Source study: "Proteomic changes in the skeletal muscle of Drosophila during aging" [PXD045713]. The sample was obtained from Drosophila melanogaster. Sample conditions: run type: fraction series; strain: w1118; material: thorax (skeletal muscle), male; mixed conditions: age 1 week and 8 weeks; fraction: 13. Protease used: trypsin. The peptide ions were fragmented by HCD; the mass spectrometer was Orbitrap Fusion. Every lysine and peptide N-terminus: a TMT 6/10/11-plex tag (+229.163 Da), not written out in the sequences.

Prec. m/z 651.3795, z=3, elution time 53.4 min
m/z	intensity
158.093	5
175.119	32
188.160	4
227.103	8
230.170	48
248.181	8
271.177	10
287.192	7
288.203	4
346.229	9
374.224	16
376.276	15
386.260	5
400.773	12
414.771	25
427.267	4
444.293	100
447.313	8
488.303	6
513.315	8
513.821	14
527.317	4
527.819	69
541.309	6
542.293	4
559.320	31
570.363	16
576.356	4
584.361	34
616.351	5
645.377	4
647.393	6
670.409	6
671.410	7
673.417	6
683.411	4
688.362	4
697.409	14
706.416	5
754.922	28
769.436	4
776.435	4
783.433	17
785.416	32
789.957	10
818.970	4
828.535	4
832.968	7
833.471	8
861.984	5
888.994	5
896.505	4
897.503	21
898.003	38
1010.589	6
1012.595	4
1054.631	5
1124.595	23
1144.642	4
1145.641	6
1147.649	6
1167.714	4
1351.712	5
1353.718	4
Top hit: GSPKPEIPEDGVLR (99%)
Chemical formula: C81[13C]8H148N20[15N]2O26
Calculated monoisotopic mass: 1951.1144 Da
Share of listed intensity explained: 69%
Bonds covered: 11 of 13
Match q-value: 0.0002
Protein's organism: Drosophila melanogaster
Residues the ladder does not order: P3-K4, P5-E6
Explained peaks:
175.119: y1+
288.203: y2+
444.293: y4+
559.320: y5+
688.362: y6+
785.416: y7+
1124.595: y10+
789.957: y12++
833.471: y13++
287.192: b1+
374.224: b2+
828.535: b4+
414.771: b4++
1054.631: b6+
527.819: b6++
1167.714: b7+
584.361: b7++
697.409: b9++
754.922: b10++
783.433: b11++
832.968: b12++
158.093: y1-NH3+
271.177: y2-NH3+
427.267: y4-NH3+
541.309: y5-H2O+
542.293: y5-NH3+
346.229: a2+
645.377: precursor-H2O+++
227.103: PE internal
230.170: cleaved tag